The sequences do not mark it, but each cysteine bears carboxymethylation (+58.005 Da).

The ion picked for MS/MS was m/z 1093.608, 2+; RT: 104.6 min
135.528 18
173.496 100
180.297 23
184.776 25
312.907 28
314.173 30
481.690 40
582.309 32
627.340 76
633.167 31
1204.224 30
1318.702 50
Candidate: AIELEAIKPTYQVLNVQEK
Conf.: low
Observed mass: 2185.201 Da
Peaks accounted for:
* 314.173 = b3
* 627.340 = b6
* 1318.702 = y11

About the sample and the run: The sample originates from Homo sapiens. The sample: material: immortalized podocytes, streptavidin pulldown; treatment: BioID bait Rac1; genotype: nucleotide-free mutant. Cleaved with trypsin. Measured on Orbitrap Fusion.